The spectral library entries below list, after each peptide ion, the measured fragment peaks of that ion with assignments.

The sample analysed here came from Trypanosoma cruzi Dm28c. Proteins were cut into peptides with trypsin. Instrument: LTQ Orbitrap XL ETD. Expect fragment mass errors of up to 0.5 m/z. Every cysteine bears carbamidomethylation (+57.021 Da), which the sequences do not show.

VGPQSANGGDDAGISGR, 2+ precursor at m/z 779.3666
<pre>
319.2=12.7 y3
382.2=7.5 b4
406.2=8.1
489.4=11.8 y5
522.3=7.1 b6-H2O
560.3=26.7 y6
561.3=10.1 y6 iso1
619.5=7.5
633.3=7.7
637.4=11.1
662.4=6.9
672.7=8.2
675.4=17.4 y7
676.5=17.0
680.5=6.6
684.0=16.0
692.4=37.8
693.4=12.5
697.5=9.4
700.3=7.5
701.5=100.0 y15 2+
705.6=10.7
711.3=14.1 b8
713.4=6.5
714.4=47.7
715.3=27.5
716.3=11.4
717.4=15.2
720.5=7.8
721.6=11.8
726.4=8.1
727.4=22.3
728.3=36.1
729.9=49.0 y16 2+
731.0=11.7
732.3=7.1
733.4=21.0
734.3=32.1
735.3=29.1
736.3=14.6
738.4=10.6
739.3=11.0
742.3=15.4
743.4=17.4
744.3=16.9
745.4=59.6
746.6=9.0
747.3=27.0
748.6=14.6
749.3=9.2
750.3=24.9 b9-H2O
751.4=8.0 b9-H2O iso1
752.6=12.8
847.4=17.8 y9
848.5=7.6 y9 iso1
904.4=41.0 y10
905.5=14.1 y10 iso1
998.4=12.7 b11
1018.4=41.4 y11
1019.4=14.0 y11 iso1
1089.5=22.9 y12
1090.5=8.4 y12 iso1
1176.5=27.0 y13
1177.5=7.5 y13 iso1
</pre>
Estimated probability: 0.99